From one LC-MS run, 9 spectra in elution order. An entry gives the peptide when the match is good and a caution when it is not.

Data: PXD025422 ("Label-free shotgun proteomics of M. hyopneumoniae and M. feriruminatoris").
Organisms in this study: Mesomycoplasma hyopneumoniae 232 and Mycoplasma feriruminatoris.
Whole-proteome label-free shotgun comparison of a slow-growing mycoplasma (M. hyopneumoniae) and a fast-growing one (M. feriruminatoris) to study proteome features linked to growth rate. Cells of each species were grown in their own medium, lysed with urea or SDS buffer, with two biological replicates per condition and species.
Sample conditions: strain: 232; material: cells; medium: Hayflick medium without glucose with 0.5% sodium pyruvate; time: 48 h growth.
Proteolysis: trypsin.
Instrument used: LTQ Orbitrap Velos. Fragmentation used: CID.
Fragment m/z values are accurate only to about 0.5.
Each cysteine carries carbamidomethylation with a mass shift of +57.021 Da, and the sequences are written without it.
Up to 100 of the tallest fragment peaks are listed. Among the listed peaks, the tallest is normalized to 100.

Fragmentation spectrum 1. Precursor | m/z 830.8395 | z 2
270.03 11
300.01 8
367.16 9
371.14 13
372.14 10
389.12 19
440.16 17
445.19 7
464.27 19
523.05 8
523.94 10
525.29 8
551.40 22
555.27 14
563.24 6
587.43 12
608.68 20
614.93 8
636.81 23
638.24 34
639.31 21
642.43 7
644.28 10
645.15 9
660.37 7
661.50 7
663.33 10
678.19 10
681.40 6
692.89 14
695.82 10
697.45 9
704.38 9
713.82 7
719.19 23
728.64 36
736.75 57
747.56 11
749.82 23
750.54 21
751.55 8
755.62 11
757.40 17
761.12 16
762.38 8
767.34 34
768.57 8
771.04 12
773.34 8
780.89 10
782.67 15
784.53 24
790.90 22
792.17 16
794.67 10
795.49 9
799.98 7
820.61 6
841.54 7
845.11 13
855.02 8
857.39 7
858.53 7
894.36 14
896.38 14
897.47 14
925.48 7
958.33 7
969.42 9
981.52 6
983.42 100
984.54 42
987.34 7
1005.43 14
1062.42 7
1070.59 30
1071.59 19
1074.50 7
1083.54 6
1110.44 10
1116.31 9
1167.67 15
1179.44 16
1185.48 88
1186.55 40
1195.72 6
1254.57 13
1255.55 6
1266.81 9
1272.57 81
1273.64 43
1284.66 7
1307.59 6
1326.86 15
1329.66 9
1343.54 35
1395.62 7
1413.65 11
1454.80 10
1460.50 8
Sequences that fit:
* TSEASN[Deamidated]SSEESSSETK | high
Calculated mass: 1659.6595 Da
Bond coverage: 13 of 15
From protein: P110 membrane protein (p110, Q600G1)
What each peak is:
- b(3)-H2O, 300.01
- b(4)-H2O, 371.14
- b(4), 389.12
- y(4), 464.27
- y(5), 551.40
- a(6), 563.24
- y(12)^2, 636.81
- y(6), 638.24
- b(7)-H2O, 660.37
- b(7), 678.19
- y(14)^2, 736.75
- y(7), 767.34
- b(9), 894.36
- y(8), 896.38
- y(9), 983.42
- y(9)+i, 984.54
- b(10)-H2O, 1005.43
- y(10), 1070.59
- y(10)+i, 1071.59
- b(11), 1110.44
- b(12)-H2O, 1179.44
- y(11), 1185.48
- y(11)+i, 1186.55
- y(12), 1272.57
- y(12)+i, 1273.64
- b(13), 1284.66
- y(13), 1343.54
- b(14)-H2O, 1395.62
- b(14), 1413.65

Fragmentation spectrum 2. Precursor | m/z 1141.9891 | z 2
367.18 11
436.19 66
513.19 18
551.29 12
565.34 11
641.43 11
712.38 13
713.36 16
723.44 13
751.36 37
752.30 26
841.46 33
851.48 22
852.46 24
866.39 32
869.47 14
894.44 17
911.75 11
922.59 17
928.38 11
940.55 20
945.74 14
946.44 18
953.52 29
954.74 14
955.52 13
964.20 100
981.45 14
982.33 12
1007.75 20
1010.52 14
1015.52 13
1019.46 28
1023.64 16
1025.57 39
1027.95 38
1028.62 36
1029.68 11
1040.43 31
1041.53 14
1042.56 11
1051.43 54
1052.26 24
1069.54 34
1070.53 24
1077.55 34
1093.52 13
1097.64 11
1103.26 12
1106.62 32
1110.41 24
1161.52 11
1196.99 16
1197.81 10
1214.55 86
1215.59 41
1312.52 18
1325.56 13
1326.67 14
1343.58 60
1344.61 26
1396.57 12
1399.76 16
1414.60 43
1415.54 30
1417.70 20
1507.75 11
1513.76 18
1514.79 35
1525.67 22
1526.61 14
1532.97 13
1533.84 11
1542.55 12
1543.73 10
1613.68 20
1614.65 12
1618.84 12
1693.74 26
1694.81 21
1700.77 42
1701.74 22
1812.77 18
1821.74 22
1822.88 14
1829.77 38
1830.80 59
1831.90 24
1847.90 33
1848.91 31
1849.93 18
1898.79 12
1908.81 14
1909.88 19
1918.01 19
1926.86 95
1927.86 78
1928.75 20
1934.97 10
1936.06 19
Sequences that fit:
* EVKPESAQAESSSSNSNDSN[Deamidated]SK | moderate
* EVKPESAQAESSSSN[Deamidated]SNDSNSK | very low
From protein: PB1 domain-containing protein (mhp683, Q5ZZM4)
What each peak is for the first candidate:
- y(4), 436.19
- y(5), 551.29
- b(5)-H2O, 565.34
- a(7), 713.36
- b(7)-H2O, 723.44
- a(8), 841.46
- b(8)-H2O, 851.48
- b(8)-NH3, 852.46
- y(8), 866.39
- b(8), 869.47
- b(9)-H2O, 922.59
- b(9), 940.55
- y(9), 953.52
- y(19)^2, 964.20
- b(20)^2, 1025.57
- y(20)^2, 1027.95
- y(10), 1040.43
- b(10), 1069.54
- b(10)+i, 1070.53
- y(21)^2, 1077.55
- y(12), 1214.55
- y(12)+i, 1215.59
- y(13)-H2O, 1325.56
- y(13), 1343.58
- y(13)+i, 1344.61
- y(14)-H2O, 1396.57
- b(14)-H2O, 1399.76
- y(14), 1414.60
- y(14)+i, 1415.54
- b(14), 1417.70
- b(15)-H2O, 1513.76
- y(15)-NH3, 1525.67
- y(15)-NH3+i, 1526.61
- y(15), 1542.55
- y(15)+i, 1543.73
- y(16), 1613.68
- y(16)+i, 1614.65
- b(16), 1618.84
- y(17), 1700.77
- y(17)+i, 1701.74
- y(18)-NH3, 1812.77
- y(18), 1829.77
- b(18)-NH3, 1830.80
- b(18)-NH3+i, 1831.90
- b(18), 1847.90
- b(18)+i, 1848.91
- y(19)-H2O, 1908.81
- y(19), 1926.86
- y(19)+i, 1927.86
- b(19), 1934.97

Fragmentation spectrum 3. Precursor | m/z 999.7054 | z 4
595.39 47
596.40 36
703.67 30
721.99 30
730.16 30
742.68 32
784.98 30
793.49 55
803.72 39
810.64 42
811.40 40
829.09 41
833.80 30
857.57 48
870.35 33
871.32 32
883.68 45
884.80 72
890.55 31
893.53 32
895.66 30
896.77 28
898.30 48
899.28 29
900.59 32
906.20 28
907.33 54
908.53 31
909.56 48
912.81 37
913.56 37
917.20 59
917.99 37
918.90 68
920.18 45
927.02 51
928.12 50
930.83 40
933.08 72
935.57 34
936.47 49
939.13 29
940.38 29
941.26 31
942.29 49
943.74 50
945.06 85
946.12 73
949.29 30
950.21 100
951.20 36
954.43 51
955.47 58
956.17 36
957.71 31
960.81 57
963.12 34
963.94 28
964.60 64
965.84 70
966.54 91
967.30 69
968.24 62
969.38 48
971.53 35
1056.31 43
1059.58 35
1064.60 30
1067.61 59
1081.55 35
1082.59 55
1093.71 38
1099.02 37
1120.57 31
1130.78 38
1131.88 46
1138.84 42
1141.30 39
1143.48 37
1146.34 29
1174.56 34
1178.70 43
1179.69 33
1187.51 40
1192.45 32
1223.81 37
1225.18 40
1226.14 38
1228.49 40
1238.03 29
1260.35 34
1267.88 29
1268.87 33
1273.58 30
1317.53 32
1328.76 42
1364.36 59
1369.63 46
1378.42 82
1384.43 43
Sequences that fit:
* LTLDQEEKDDSNAEELKNTTNFDDFDENKPTYSK as its M+2 isotope | low
* LTLDQEEKDDSN[Deamidated]AEELKNTTNFDDFDENKPTYSK as its M+1 isotope | very low
* LTLDQEEKDDSNAEELKNTTN[Deamidated]FDDFDENKPTYSK as its M+1 isotope | very low
* LTLDQEEKDDSNAEELKN[Deamidated]TTNFDDFDENKPTYSK as its M+1 isotope | very low
What each peak is for the first candidate:
- y(5), 595.39
- y(12)^2 or b(13)^2, 730.16
- b(8)-NH3, 940.38
- y(8), 966.54
- y(9), 1081.55
- y(18)^2, 1082.59
- b(10), 1187.51
- y(10), 1228.49
- y(21)^2, 1267.88

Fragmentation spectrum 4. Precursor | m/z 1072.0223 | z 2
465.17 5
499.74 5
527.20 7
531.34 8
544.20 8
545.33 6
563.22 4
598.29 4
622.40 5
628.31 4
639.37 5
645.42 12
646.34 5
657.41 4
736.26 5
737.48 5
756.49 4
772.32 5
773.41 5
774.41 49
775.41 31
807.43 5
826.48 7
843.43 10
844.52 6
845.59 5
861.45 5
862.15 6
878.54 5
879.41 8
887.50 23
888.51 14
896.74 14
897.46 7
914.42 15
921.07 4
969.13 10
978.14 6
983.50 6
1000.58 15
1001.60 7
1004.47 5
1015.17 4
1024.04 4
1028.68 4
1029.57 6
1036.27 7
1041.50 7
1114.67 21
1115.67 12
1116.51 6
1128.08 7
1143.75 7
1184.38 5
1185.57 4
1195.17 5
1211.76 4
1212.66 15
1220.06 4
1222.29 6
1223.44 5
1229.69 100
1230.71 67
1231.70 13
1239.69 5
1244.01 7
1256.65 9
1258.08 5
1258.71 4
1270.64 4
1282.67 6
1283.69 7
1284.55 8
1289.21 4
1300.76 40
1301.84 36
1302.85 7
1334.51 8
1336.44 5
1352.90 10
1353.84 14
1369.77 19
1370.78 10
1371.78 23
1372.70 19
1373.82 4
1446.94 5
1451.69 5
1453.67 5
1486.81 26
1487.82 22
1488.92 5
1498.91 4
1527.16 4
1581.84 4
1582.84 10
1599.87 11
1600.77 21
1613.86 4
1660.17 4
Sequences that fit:
* STQNILDAAN[Deamidated]NLIENNQNR | high
* STQNILDAANN[Deamidated]LIENNQNR | very low
Calculated mass: 2142.0301 Da
Bond coverage: 11 of 18
From protein: DNA 3'-5' helicase (pcrA, Q600N7)
What each peak is for the first candidate:
- y(4), 531.34
- b(6)-H2O, 639.37
- y(5), 645.42
- y(5)+i, 646.34
- b(6), 657.41
- y(6)-H2O, 756.49
- y(6), 774.41
- y(6)+i, 775.41
- b(8)-NH3, 826.48
- b(8), 843.43
- b(8)+i, 844.52
- y(7), 887.50
- y(7)+i, 888.51
- b(9)-NH3, 897.46
- b(9) or y(16)^2, 914.42
- y(17)-H2O^2, 969.13
- y(8), 1000.58
- b(10), 1029.57
- y(9), 1114.67
- y(9)+i, 1115.67
- b(11), 1143.75
- y(10)-H2O, 1211.76
- y(10)-NH3, 1212.66
- y(10), 1229.69
- y(10)+i, 1230.71
- b(12)-NH3, 1239.69
- b(12), 1256.65
- y(11)-H2O, 1282.67
- y(11)-NH3, 1283.69
- y(11), 1300.76
- y(11)+i, 1301.84
- y(12)-H2O, 1353.84
- b(13), 1369.77
- b(13)+i, 1370.78
- y(12), 1371.78
- y(12)+i, 1372.70
- y(13), 1486.81
- y(13)+i, 1487.82
- b(14), 1498.91
- y(14)-H2O, 1581.84
- y(14)-NH3, 1582.84
- y(14), 1599.87

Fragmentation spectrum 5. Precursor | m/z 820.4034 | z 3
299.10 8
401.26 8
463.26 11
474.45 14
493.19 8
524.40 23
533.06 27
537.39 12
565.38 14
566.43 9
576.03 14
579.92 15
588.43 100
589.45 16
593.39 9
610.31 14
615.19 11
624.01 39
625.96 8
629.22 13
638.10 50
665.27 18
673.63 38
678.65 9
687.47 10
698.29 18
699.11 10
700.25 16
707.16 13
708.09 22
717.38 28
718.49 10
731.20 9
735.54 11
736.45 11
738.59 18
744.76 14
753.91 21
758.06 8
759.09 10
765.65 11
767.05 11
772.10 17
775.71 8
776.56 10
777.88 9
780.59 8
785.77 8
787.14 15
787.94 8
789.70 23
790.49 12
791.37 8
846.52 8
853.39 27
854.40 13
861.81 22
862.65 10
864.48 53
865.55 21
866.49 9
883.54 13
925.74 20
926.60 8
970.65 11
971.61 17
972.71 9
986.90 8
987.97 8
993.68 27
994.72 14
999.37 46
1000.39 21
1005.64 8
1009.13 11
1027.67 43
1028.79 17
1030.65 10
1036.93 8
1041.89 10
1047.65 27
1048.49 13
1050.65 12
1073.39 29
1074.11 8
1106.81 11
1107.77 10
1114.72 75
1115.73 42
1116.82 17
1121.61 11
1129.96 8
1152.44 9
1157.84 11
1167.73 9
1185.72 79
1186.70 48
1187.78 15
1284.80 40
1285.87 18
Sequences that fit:
* SNNFFKN[Deamidated]GHQVASYFQDLLTK | high
Calculated mass: 2458.1917 Da
Bond coverage: 14 of 20
From protein: Protein p97 cilium adhesin (P97, Q601L9)
What each peak is:
- b(4), 463.26
- y(4), 474.45
- b(9)^2, 524.40
- b(10)^2, 588.43
- y(10)^2 or b(5)-NH3, 593.39
- b(5), 610.31
- b(11)^2, 638.10
- b(12)^2, 673.63
- y(12)^2, 707.16
- b(6), 738.59
- y(13)^2, 775.71
- b(7), 853.39
- b(7)+i, 854.40
- y(15)^2, 861.81
- y(7), 864.48
- y(7)+i, 865.55
- y(16)^2, 925.74
- b(17)^2, 993.68
- y(17)^2, 999.37
- y(8), 1027.67
- y(8)+i, 1028.79
- b(9), 1047.65
- b(9)+i, 1048.49
- b(19)^2, 1106.81
- y(9), 1114.72
- y(9)+i, 1115.73
- y(19)^2, 1129.96
- y(10), 1185.72
- y(11), 1284.80
- y(11)+i, 1285.87

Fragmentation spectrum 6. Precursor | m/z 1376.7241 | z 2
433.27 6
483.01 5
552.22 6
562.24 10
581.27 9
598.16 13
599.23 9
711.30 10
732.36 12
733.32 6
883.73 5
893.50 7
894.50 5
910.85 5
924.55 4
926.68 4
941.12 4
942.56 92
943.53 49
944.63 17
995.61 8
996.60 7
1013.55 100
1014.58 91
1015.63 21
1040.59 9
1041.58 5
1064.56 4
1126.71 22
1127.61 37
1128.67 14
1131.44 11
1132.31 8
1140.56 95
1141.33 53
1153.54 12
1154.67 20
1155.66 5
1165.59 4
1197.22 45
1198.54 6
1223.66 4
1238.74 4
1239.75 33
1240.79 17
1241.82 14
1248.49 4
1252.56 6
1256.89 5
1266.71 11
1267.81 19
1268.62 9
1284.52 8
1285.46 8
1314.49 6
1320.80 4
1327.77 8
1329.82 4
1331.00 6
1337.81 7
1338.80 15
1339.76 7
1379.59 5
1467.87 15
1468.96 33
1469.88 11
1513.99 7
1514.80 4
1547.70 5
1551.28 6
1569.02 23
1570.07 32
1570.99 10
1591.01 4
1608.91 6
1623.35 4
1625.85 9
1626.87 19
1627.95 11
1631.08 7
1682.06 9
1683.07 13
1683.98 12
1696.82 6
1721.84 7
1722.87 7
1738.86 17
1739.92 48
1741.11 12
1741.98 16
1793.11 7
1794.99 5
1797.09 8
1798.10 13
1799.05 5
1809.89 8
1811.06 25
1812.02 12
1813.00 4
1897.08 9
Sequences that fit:
* EMVIPGDN[Deamidated]VDLTVELIAPIAVEQGTK | very low
What each peak is:
- y(4), 433.27
- b(5)-H2O, 552.22
- y(5), 562.24
- y(7), 732.36
- y(7)+i, 733.32
- y(9)-H2O, 924.55
- y(9), 942.56
- y(9)+i, 943.53
- y(10)-H2O, 995.61
- y(10), 1013.55
- y(11), 1126.71
- y(22)^2, 1140.56
- y(23)^2, 1197.22
- y(12), 1239.75
- y(12)+i, 1240.79
- y(14), 1467.87
- y(15), 1569.02
- b(15)-H2O, 1608.91
- b(15), 1626.87
- b(15)+i, 1627.95
- y(16), 1682.06
- b(16)-H2O, 1721.84
- b(16), 1739.92
- b(16)+i, 1741.11
- y(17), 1797.09
- b(17), 1811.06
- b(17)+i, 1812.02

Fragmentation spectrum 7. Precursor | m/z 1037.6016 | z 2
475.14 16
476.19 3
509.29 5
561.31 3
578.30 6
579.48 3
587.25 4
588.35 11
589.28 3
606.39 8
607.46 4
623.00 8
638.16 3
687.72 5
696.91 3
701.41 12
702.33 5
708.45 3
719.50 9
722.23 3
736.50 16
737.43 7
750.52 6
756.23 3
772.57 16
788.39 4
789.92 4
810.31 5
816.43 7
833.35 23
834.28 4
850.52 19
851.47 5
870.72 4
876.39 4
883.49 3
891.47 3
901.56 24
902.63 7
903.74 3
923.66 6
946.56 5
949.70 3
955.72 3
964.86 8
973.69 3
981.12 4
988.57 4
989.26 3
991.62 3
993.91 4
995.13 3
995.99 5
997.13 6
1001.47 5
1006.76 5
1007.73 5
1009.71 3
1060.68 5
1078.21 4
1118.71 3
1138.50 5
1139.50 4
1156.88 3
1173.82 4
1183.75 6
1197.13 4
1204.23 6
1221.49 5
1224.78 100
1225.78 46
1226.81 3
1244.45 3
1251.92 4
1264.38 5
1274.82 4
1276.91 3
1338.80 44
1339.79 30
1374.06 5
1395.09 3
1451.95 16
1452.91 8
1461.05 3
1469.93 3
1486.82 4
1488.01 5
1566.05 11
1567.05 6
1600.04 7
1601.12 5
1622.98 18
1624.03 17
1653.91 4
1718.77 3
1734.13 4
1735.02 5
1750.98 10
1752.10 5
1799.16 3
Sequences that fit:
* PIIQGNLNPIIEALLAQEK | very high
Calculated mass: 2073.1834 Da
Bond coverage: 13 of 18
From protein: Peptide chain release factor 1 (prfA, Q601F9)
What each peak is:
- y(4), 475.14
- y(4)+i, 476.19
- b(5), 509.29
- y(5), 588.35
- y(5)+i, 589.28
- b(6)-NH3, 606.39
- y(6), 701.41
- y(6)+i, 702.33
- a(7), 708.45
- b(7)-NH3, 719.50
- b(7), 736.50
- b(7)+i, 737.43
- y(7), 772.57
- b(8), 850.52
- b(8)+i, 851.47
- y(8), 901.56
- y(8)+i, 902.63
- b(10), 1060.68
- b(11), 1173.82
- y(11), 1224.78
- y(11)+i, 1225.78
- a(12), 1274.82
- y(12), 1338.80
- y(12)+i, 1339.79
- y(13), 1451.95
- y(13)+i, 1452.91
- b(14)-NH3, 1469.93
- b(14), 1486.82
- y(14), 1566.05
- y(14)+i, 1567.05
- b(15), 1600.04
- b(15)+i, 1601.12
- y(15), 1622.98
- y(15)+i, 1624.03
- y(16), 1750.98
- y(16)+i, 1752.10
- b(17), 1799.16

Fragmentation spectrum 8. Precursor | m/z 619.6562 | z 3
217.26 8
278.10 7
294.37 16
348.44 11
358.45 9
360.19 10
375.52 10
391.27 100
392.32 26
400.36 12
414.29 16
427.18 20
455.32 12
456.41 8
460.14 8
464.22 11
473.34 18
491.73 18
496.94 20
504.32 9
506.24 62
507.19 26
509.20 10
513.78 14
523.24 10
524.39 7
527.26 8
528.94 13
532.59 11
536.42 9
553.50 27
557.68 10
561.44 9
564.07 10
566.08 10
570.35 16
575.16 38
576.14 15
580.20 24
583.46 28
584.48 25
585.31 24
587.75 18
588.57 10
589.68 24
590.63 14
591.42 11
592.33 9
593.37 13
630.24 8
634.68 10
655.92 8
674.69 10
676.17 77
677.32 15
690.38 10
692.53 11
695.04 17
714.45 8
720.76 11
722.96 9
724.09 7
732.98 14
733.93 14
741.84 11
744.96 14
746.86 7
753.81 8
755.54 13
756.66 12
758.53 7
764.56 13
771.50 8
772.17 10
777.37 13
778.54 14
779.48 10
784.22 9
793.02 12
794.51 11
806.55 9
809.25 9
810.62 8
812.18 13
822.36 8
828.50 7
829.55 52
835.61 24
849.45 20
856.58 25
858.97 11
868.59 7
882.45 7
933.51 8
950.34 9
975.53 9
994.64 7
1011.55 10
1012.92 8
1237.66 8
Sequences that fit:
* NASSIASTIFSSALDPFK as its M+1 isotope | very high
Calculated mass: 1854.9363 Da
Bond coverage: 10 of 17
From protein: Uncharacterized protein (mhp024, Q602C6)
What each peak is:
- y(2), 294.37
- b(4), 360.19
- y(3), 391.27
- y(3)+i, 392.32
- b(5)-H2O, 455.32
- b(5), 473.34
- b(10)^2, 496.94
- y(4), 506.24
- y(4)+i, 507.19
- b(6)-NH3, 527.26
- b(12)-H2O^2, 575.16
- b(14)^2, 676.17
- y(6), 690.38
- y(13)^2, 692.53
- b(8)-H2O, 714.45
- y(7), 777.37
- b(9)-NH3, 828.50
- y(9)-NH3, 994.64
- y(9), 1011.55
- b(13), 1237.66

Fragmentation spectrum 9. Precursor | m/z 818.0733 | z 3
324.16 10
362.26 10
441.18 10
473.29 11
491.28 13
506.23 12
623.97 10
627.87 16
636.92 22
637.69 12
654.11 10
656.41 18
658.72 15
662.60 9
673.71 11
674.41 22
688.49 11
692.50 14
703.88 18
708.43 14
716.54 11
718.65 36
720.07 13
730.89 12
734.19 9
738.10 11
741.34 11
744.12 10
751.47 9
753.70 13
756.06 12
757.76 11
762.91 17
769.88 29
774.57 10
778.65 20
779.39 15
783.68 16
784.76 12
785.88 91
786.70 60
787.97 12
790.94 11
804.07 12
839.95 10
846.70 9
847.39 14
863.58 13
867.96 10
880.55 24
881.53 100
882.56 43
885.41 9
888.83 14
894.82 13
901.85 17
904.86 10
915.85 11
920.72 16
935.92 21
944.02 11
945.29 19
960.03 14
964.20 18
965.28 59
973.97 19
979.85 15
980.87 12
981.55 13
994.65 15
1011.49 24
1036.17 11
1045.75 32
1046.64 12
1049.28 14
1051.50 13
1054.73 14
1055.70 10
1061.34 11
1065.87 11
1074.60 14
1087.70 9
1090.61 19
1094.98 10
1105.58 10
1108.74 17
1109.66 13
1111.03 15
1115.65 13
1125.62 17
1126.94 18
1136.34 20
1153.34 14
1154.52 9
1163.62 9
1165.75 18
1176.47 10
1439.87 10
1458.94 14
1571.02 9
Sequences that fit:
* FGTSIWTAFNFANIYNLENTK as its M+1 isotope | high
* FGTSIWTAFNFAN[Deamidated]IYNLENTK | very low
Calculated mass: 2450.1907 Da
Bond coverage: 10 of 20
What each peak is for the first candidate:
- y(3), 362.26
- y(4)-H2O, 473.29
- y(4), 491.28
- b(11)^2, 636.92
- b(6)-H2O, 674.41
- b(6), 692.50
- y(6), 718.65
- b(14)^2, 785.88
- y(15)^2, 880.55
- y(7), 881.53
- y(7)+i, 882.56
- y(8), 994.65
- b(9), 1011.49
- b(18)^2, 1045.75
- y(9)-H2O, 1090.61
- y(9), 1108.74
- y(9)+i, 1109.66
- b(10), 1125.62